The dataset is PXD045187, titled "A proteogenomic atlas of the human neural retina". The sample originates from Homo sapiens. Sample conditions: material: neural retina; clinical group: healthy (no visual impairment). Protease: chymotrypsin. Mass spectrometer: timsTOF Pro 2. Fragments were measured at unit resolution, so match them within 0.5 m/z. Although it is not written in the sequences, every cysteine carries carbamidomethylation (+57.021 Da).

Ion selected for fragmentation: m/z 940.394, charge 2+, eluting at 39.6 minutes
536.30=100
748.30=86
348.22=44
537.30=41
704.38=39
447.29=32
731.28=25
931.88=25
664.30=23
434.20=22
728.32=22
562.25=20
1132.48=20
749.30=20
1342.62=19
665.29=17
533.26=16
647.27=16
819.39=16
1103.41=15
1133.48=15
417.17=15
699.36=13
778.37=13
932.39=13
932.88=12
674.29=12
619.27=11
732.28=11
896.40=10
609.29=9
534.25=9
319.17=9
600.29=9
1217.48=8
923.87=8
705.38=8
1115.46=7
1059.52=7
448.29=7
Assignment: NFNGEGEPEELMVDNW, very strong
Calculated mass: 1878.7730 Da
Protein: Carbonic anhydrase 2 (CA2, P00918)
Protein's organism: Homo sapiens
Precursor neutral mass: 1878.773 Da
Order not fixed by the main ion series: N1-E5, P8-E10, N15-W16
Ion assignments: 319.17 y2, 434.20 y3, 533.26 y4, 664.30 y5, 1132.48 y9, 562.25 b5, 619.27 b6, 748.30 b7, 1103.41 b10, 417.17 y3-17, 647.27 y5-17, 1115.46 y9-17, 731.28 b7-17, 348.22 a3, 732.28 b7-17 M+1, 749.30 b7 M+1, 1133.48 y9 M+1